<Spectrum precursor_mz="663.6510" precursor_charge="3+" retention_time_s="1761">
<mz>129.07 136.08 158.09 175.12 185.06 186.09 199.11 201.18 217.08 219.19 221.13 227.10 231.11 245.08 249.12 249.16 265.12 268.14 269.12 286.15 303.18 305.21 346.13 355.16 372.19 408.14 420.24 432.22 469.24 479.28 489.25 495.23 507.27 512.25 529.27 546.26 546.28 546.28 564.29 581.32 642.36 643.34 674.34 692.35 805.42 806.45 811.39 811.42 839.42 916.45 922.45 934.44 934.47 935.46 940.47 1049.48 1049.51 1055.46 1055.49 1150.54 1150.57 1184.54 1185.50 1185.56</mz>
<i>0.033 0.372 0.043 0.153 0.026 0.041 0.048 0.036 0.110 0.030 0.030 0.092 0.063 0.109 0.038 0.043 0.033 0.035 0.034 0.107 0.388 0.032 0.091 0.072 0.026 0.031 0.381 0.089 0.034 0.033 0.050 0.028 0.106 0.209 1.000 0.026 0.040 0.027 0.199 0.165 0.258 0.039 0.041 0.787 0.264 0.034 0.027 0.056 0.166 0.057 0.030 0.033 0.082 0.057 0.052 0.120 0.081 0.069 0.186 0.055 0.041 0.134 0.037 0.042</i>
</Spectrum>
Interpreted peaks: y1 +R = 175.12; y2 +Q = 303.18; y3 +E = 432.22; y4 +P = 529.27; y5 +L = 642.36; y6 +Y = 805.42; y7 +E = 934.47; y8 +D = 1049.48; y9 +T = 1150.54; b1 +[iTRAQ8plex]-D = 420.24; b2 +S = 507.27; b3 +G = 564.29; b4 +Q = 692.35; b5 +F = 839.42; b6 +T = 940.47; b7 +D = 1055.49; b8 +E = 1184.54; y1-NH3 = 158.09; y2-NH3 = 286.15; y4-NH3 = 512.25; y7-H2O = 916.45; b2-H2O = 489.25; b3-H2O = 546.28; b4-H2O = 674.34; b6-H2O = 922.45; a2 = 479.28; int(PE-CO) = 199.11; int(TD) = 217.08; int(FT-CO) = 221.13; int(PE) = 227.10; int(FT-H2O) = 231.11; int(DE) = 245.08; int(FT) = 249.12; int(PEQ) = 355.16; imm(Y) = 136.08; whole tag = 305.21
Possible sequences:
  [iTRAQ8plex]-DSGQFTDEYLPEQR (prob. 99%)
PTMs: an iTRAQ 8-plex tag on the N-terminus; Molecular formula: C79[13C]7H129N22[15N]O31; Precursor error: -5.9 ppm; Share of listed intensity explained: 83%; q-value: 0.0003; Protein match: Nidogen 2 (NID2, A0ABI7WFQ2); Location: 1441-1454; Species: Felis catus; Order not shown by the fragments: none

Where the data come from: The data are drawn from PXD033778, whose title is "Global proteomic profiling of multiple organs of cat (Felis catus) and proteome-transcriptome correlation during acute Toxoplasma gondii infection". Organism of origin: Felis catus. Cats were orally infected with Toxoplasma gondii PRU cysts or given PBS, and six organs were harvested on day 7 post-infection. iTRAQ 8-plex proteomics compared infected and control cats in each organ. The sample: time: 7 days post-infection. Cleaved with trypsin. Measurements were performed with TripleTOF 5600 as the instrument.